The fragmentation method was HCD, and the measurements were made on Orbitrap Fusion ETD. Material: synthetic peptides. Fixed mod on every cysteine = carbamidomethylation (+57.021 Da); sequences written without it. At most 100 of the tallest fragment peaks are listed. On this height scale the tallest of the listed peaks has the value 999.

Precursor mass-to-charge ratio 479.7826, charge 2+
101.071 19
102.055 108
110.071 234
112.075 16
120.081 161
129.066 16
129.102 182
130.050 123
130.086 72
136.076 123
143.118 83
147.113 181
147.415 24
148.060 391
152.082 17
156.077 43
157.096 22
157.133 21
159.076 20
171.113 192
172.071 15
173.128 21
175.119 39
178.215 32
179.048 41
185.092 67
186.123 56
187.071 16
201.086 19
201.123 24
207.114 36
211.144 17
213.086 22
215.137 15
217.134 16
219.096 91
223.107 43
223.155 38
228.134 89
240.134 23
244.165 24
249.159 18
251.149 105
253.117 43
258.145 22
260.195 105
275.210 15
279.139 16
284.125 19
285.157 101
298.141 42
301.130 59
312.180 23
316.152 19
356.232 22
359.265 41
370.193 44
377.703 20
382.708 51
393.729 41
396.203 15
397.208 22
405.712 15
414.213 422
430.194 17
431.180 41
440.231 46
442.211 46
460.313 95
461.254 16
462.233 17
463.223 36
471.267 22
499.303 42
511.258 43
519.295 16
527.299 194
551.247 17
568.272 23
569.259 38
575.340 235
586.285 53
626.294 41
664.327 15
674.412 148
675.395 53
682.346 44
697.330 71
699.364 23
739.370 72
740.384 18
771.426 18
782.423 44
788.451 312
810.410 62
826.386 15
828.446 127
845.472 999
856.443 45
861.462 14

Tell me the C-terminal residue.
Lysine (K)

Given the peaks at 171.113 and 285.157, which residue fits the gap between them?
Measured gap 114.044 versus residue mass 114.043: a match to asparagine (N).

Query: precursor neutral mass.
Using (m/z − 1.00728) × 2, the mass is 957.551 Da.

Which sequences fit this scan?
1) IGNVDTVLK 0.99

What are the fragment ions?
147.11 y1
260.20 y2
359.27 y3
460.31 y4
575.34 y5
674.41 y6
788.45 y7
845.47 y8
171.11 b2
285.16 b3
699.36 b7
129.10 y1-H2O
130.09 y1-NH3
771.43 y7-NH3
828.45 y8-NH3
682.35 b7-NH3
143.12 a2
471.27 precursor-NH3++
298.14 internal-VDT-H2O
316.15 internal-VDT
430.19 internal-NVDT

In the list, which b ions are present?
b2, b3 and b7.

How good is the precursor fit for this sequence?
Error in ppm: +1.2 (calculated m/z 479.7820).

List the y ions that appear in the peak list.
y1, y2, y3, y4, y5, y6, y7 and y8.